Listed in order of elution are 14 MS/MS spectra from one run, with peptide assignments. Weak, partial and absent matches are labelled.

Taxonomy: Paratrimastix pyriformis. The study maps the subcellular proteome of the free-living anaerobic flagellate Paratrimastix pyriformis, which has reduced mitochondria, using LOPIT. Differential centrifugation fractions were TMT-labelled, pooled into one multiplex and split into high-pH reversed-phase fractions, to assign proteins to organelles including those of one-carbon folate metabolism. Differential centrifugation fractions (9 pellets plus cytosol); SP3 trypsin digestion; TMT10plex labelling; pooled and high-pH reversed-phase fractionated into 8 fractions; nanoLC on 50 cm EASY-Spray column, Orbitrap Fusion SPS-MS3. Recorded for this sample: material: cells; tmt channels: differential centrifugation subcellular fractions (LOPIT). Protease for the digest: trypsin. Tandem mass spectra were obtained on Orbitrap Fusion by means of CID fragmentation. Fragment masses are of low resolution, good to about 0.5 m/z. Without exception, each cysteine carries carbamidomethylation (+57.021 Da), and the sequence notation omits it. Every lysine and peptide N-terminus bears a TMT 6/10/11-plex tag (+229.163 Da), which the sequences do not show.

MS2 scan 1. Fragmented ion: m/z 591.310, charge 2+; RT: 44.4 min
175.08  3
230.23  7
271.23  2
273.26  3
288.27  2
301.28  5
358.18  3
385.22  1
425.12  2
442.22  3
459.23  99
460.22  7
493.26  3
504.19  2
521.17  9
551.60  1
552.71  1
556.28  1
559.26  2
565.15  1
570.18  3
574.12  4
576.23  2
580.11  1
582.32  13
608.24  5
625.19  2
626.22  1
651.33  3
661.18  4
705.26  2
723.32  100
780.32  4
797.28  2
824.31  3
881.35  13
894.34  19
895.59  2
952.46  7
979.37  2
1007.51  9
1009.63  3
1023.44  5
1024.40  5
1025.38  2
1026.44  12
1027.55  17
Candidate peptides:
* AGYSDGNIR, probability 99%
Protein's organism: Paratrimastix pyriformis
Order taken from the database: none
Labelled peaks:
y1: 175.08
y4: 459.23
y4^2: 230.23
y5: 574.12
y6: 661.18
y7: 824.31
y8: 881.35
b1: 301.28
b2: 358.18
b3: 521.17
b4: 608.24
b5: 723.32
b6: 780.32
b7: 894.34
b8: 1007.51
y4-NH3: 442.22
y5-H2O: 556.28
b5-H2O: 705.26
a1: 273.26
a3: 493.26
a8: 979.37
precursor-H2O^2: 582.32
y4 iso1: 460.22

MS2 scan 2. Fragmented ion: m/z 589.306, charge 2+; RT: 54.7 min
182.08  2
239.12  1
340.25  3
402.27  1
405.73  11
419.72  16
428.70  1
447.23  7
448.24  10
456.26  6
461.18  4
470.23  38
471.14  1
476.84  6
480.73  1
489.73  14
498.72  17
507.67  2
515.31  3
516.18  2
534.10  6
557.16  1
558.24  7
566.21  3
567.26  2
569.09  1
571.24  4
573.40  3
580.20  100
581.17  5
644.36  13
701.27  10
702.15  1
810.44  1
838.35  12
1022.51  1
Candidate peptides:
* TALEGHTGY, probability 99%
Protein's organism: Paratrimastix pyriformis
Order taken from the database: T1-L3
Labelled peaks:
y1: 182.08
y3: 340.25
y5: 534.10
b3: 515.31
b4: 644.36
b5: 701.27
b6: 838.35
b6^2: 419.72
b7^2: 470.23
b8^2: 498.72
b8-H2O^2: 489.73
precursor-H2O^2: 580.20
b5 iso1: 702.15

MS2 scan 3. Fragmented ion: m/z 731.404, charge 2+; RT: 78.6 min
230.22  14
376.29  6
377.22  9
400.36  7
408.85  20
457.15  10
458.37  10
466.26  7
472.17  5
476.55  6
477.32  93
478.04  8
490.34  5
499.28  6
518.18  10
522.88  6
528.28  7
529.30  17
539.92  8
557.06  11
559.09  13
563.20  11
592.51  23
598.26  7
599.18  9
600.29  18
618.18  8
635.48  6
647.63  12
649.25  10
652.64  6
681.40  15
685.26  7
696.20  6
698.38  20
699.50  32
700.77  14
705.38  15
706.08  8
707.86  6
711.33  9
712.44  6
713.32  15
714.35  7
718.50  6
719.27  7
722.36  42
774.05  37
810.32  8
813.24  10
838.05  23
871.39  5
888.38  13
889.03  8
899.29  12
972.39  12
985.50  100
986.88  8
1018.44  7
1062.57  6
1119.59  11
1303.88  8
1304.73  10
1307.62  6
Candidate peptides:
* IGYYSGN[+0.9840]TK, probability 99%
Protein's organism: Paratrimastix pyriformis
Order taken from the database: Y4-S5
Labelled peaks:
y1: 376.29
y2: 477.32
y3: 592.51
y4: 649.25
y6: 899.29
y7: 1062.57
y8: 1119.59
b2: 400.36
b3: 563.20
b5: 813.24
b7: 985.50
y5-H2O: 718.50
y5-NH3: 719.27
a4: 698.38
precursor-H2O^2: 722.36

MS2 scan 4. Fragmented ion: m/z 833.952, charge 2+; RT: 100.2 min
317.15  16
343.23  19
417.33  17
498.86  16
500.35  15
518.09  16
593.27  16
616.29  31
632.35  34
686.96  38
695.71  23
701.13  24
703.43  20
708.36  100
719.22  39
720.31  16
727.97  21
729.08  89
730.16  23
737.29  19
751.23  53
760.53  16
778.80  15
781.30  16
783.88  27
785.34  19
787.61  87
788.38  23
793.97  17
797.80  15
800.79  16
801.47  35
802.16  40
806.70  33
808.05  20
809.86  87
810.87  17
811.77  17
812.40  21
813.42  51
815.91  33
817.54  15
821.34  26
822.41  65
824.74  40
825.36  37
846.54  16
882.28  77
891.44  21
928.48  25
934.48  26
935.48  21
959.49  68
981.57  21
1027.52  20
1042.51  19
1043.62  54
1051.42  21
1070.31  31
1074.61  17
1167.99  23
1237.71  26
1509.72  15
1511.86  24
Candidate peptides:
* SIYDLNLATGQSR, probability 80%
* other, probability 20%
Labelled peaks:
y8: 846.54
y9: 959.49
y10: 1074.61
y11: 1237.71
b1: 317.15
b3: 593.27
b4: 708.36
b5: 821.34
precursor-H2O^2: 824.74

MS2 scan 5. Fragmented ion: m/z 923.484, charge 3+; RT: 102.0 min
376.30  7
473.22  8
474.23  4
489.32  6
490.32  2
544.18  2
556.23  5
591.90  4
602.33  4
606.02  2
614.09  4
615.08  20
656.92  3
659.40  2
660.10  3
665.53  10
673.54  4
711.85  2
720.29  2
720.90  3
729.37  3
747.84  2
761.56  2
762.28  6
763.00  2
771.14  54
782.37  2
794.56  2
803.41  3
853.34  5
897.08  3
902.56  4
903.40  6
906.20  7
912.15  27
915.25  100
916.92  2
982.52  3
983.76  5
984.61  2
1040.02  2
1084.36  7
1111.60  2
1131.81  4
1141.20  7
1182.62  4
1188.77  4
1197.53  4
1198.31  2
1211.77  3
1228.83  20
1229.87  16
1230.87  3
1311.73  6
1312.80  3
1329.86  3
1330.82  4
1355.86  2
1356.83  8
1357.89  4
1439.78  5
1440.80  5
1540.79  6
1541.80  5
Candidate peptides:
* APTDPAAEEAEQTPNN[+0.9840]TQALLK, probability 40%
* APTDPAAEEAEQTPN[+0.9840]NTQALLK, probability 30%
* APTDPAAEEAEQTPNNTQ[+0.9840]ALLK, probability 25%
The site of the modification is ambiguous.
Protein's organism: Paratrimastix pyriformis
Labelled peaks for the first candidate:
y1: 376.30
y2: 489.32
y3: 602.33
y4: 673.54
y6: 902.56
y9: 1228.83
y9^2: 615.08
y10: 1329.86
y10^2: 665.53
y11^2: 729.37
b6: 782.37
b8: 982.52
b9: 1111.60
b10: 1182.62
b12: 1439.78
b13: 1540.79
b13^2: 771.14
y9-NH3: 1211.77
y2 iso1: 490.32
y9 iso1: 1229.87
b13 iso1: 1541.80

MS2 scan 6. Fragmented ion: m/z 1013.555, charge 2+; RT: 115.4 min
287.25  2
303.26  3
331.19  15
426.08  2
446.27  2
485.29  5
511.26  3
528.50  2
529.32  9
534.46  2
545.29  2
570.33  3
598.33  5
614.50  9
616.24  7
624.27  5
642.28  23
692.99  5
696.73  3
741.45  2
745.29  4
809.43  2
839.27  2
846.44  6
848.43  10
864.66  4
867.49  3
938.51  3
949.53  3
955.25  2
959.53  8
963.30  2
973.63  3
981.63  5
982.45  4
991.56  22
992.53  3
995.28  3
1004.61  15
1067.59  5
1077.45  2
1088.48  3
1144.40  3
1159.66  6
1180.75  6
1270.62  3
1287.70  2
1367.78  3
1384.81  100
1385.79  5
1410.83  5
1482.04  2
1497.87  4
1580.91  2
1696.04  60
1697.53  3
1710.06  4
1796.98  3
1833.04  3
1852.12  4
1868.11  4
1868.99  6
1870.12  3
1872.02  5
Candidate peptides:
* TPTLPQAEITQ[+0.9840]AVEAAR, probability 99%
Protein's organism: Paratrimastix pyriformis
Order taken from the database: P2-T3
Labelled peaks:
y4: 446.27
y5: 545.29
y6: 616.24
y7: 745.29
y8: 846.44
y9: 959.53
y10: 1088.48
y11: 1159.66
y12: 1287.70
y13: 1384.81
y13^2: 692.99
y14: 1497.87
y16: 1696.04
y16^2: 848.43
b1: 331.19
b3: 529.32
b4: 642.28
b6: 867.49
b7: 938.51
b8: 1067.59
b9: 1180.75
b11: 1410.83
b14: 1710.06
b16: 1852.12
y6-H2O: 598.33
y12-NH3: 1270.62
y13-NH3: 1367.78
b3-H2O: 511.26
b4-H2O: 624.27
a1: 303.26
a4: 614.50
precursor-H2O^2: 1004.61
y13 iso1: 1385.79

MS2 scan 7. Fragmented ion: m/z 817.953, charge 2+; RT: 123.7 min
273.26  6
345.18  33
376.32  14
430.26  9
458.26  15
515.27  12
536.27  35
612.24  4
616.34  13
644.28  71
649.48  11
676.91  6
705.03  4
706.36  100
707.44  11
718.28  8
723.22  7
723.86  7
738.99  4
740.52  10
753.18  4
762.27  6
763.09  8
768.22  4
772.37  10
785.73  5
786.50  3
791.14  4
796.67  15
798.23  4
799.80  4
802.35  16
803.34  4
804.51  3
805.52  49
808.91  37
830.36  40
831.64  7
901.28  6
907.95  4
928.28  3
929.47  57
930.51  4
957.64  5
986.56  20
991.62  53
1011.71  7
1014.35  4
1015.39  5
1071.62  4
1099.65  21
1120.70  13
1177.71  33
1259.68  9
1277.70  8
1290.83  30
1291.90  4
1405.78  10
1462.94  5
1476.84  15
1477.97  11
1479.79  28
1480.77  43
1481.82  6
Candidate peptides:
* DLGQ[+0.9840]WVGLCK, probability 99%
Protein's organism: Paratrimastix pyriformis
Order taken from the database: none
Labelled peaks:
y1: 376.32
y2: 536.27
y3: 649.48
y4: 706.36
y5: 805.52
y6: 991.62
y7: 1120.70
y8: 1177.71
y9: 1290.83
b1: 345.18
b2: 458.26
b3: 515.27
b4: 644.28
b5: 830.36
b6: 929.47
b7: 986.56
b8: 1099.65
b9: 1259.68
a2: 430.26
a4: 616.34
a8: 1071.62
precursor-H2O^2: 808.91
y4 iso1: 707.44
b6 iso1: 930.51
y9 iso1: 1291.90

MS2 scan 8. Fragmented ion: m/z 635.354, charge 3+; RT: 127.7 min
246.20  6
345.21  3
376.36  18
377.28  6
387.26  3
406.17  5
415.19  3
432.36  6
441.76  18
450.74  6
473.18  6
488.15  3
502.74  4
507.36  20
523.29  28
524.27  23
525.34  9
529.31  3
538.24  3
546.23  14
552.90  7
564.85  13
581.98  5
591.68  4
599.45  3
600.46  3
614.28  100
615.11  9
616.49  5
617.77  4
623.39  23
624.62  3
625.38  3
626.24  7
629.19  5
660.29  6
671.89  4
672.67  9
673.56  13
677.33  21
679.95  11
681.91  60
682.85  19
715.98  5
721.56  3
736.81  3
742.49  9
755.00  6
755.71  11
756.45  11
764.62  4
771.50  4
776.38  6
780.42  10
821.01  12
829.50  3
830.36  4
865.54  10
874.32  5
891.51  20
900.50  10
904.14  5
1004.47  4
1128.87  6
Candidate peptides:
* IQTGISAIDVMNSVAR, probability 99%
Protein's organism: Paratrimastix pyriformis
Order taken from the database: I1-I5
Labelled peaks:
y2: 246.20
y3: 345.21
y4: 432.36
y5: 546.23
y6: 677.33
y7: 776.38
y8: 891.51
y9: 1004.47
y9^2: 502.74
y10^2: 538.24
y11^2: 581.98
b5: 742.49
b6: 829.50
b7: 900.50
b8^2: 507.36
b9^2: 564.85
b10^2: 614.28
b11^2: 679.95
b13^2: 780.42
b15^2: 865.54
y6-NH3: 660.29
b14-H2O^2: 821.01

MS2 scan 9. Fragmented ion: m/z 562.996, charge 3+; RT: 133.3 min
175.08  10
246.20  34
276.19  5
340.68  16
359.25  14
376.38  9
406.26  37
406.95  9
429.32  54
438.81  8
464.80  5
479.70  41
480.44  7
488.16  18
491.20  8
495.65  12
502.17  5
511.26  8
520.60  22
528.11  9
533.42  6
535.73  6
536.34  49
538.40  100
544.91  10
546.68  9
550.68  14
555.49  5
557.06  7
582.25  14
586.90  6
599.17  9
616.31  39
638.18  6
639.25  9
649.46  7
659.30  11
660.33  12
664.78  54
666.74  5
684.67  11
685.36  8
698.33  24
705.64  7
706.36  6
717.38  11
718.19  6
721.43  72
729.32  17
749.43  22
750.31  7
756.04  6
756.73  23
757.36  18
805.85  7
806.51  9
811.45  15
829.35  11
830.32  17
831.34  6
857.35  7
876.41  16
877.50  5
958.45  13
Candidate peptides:
* NGPTVLFLQELAR, probability 99%
Protein's organism: Paratrimastix pyriformis
Order taken from the database: N1-T4
Labelled peaks:
y1: 175.08
y2: 246.20
y3: 359.25
y4: 488.16
y5: 616.31
y6: 729.32
y7: 876.41
y7^2: 438.81
y8^2: 495.65
y9^2: 544.91
b4: 599.17
b5: 698.33
b6: 811.45
b6^2: 406.26
b7: 958.45
b7^2: 479.70
b8^2: 536.34
b10^2: 664.78
b11^2: 721.43
b12^2: 756.73
b4-NH3: 582.25
precursor-H2O^3: 557.06
y7 iso1: 877.50

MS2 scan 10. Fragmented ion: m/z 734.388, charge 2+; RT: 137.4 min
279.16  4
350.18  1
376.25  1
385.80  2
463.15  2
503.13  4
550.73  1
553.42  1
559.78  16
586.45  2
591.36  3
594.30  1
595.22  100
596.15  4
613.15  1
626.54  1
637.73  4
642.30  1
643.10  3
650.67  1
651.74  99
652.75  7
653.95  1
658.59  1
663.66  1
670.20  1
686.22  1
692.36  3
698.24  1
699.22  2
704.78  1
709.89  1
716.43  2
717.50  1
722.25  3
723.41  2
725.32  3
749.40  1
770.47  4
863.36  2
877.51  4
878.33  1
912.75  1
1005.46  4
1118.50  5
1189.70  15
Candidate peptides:
* DSPYGQQLAIF, probability 90%
Order taken from the database: D1-Y4, G5-Q6, I10-F11
Labelled peaks:
y2: 279.16
y5: 591.36
b4: 692.36
b6: 877.51
b7: 1005.46
b8: 1118.50
b9: 1189.70
precursor-H2O^2: 725.32
b6 iso1: 878.33

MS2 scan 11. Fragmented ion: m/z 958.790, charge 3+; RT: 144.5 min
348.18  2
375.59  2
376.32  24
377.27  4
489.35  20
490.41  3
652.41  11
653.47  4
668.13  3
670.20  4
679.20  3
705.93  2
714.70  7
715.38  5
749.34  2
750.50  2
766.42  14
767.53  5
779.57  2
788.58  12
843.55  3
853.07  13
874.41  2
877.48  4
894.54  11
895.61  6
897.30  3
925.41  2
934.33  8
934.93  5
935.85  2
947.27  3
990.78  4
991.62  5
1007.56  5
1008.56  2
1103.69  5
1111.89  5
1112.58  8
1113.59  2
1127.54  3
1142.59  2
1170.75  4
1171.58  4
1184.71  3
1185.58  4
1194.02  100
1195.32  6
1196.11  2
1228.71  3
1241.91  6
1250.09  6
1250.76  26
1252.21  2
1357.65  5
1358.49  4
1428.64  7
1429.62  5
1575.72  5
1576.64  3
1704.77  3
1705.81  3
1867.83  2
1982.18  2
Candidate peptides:
* DYCTQDN[+0.9840]TEAFEYLQNYIK, probability 85%
* DYCTQ[+0.9840]DNTEAFEYLQNYIK, probability 10%
The site of the modification is ambiguous.
Protein's organism: Paratrimastix pyriformis
Order taken from the database: D1-Q5, D6-N7, T8-E9
Labelled peaks for the first candidate:
y1: 376.32
y2: 489.35
y3: 652.41
y4: 766.42
y5: 894.54
y6: 1007.56
y7: 1170.75
b5: 897.30
b7: 1127.54
b9: 1357.65
b9^2: 679.20
b10: 1428.64
b11: 1575.72
b11^2: 788.58
b12: 1704.77
b12^2: 853.07
b13: 1867.83
b13^2: 934.33
b16^2: 1111.89
b18^2: 1250.09
y5-NH3: 877.48
b10-H2O^2: 705.93
b13-H2O^2: 925.41
y1 iso1: 377.27
y2 iso1: 490.41
y3 iso1: 653.47
y4 iso1: 767.53
y5 iso1: 895.61
y6 iso1: 1008.56
b9 iso1: 1358.49
b10 iso1: 1429.62
b11 iso1: 1576.64
b12 iso1: 1705.81

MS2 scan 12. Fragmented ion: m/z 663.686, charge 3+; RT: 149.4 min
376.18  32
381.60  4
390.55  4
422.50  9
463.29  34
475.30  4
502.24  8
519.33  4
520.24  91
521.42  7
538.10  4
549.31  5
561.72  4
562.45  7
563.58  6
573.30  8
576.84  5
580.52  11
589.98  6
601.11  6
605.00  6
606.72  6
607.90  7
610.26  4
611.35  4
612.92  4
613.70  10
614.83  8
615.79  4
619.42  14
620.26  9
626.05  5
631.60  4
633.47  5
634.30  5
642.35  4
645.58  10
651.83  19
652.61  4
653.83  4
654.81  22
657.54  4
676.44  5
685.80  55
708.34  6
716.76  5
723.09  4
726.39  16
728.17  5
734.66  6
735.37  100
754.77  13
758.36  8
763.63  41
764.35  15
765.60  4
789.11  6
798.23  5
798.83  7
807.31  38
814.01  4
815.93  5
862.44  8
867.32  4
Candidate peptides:
* EW[+3.9949]LTVFDDMVGSK, probability 85%
* other, probability 15%
Protein's organism: Paratrimastix pyriformis
Order taken from the database: E1-W2, L3-T4, F6-M9
Labelled peaks:
y1: 376.18
y2: 463.29
y3: 520.24
y4: 619.42
y9^2: 613.70
b2: 549.31
b5: 862.44
b9^2: 685.80
b10^2: 735.37
b11^2: 764.35
b12^2: 807.31
b10-H2O^2: 726.39
b11-H2O^2: 754.77
y3 iso1: 521.42

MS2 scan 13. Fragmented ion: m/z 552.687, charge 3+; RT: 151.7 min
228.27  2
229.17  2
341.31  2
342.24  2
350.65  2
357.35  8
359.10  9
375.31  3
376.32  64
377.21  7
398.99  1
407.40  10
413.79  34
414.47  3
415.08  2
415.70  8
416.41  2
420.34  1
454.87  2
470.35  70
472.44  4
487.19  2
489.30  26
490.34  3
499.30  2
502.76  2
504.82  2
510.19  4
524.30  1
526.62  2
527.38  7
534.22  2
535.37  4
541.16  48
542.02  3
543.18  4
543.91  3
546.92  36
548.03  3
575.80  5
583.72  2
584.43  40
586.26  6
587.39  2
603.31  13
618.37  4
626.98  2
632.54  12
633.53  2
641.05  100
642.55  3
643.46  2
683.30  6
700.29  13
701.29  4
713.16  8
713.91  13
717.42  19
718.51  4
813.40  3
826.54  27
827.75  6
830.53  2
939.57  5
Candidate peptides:
* EVLAALLNNLK, probability 99%
Protein's organism: Paratrimastix pyriformis
Order taken from the database: V2-A4
Labelled peaks:
y1: 376.32
y2: 489.30
y3: 603.31
y4: 717.42
y5: 830.53
y5^2: 415.70
b1: 359.10
b4: 642.55
b5^2: 357.35
b6: 826.54
b6^2: 413.79
b7: 939.57
b7^2: 470.35
b8^2: 527.38
b9^2: 584.43
b10^2: 641.05
y4-NH3: 700.29
y5-NH3^2: 407.40
precursor-H2O^3: 546.92
y1 iso1: 377.21
y2 iso1: 490.34
y4-NH3 iso1: 701.29
y4 iso1: 718.51

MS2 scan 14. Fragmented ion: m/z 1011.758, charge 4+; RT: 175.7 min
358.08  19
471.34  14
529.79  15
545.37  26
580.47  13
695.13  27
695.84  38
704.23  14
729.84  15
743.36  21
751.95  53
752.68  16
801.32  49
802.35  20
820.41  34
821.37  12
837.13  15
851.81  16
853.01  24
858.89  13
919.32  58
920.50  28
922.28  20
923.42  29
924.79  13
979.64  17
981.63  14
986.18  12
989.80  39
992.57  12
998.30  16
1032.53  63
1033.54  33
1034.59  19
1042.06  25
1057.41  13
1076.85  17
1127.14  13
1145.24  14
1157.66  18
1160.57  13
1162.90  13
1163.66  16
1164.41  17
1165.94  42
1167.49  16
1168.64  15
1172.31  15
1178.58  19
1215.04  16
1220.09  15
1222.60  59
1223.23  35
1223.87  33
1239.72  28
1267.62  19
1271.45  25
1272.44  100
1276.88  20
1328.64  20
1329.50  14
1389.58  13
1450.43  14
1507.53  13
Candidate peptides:
* TDCTLVIGANDIVNPDALDNPASPIANMPVIHAWEA, probability 60%
* other, probability 40%
Labelled peaks:
y8: 922.28
y10: 1167.49
y24^2: 1271.45
y25^2: 1328.64
b5: 820.41
b6: 919.32
b7: 1032.53
b9: 1160.57
b11: 1389.58
b12^2: 751.95
b13^2: 801.32
b5 iso1: 821.37
b6 iso1: 920.50
b7 iso1: 1033.54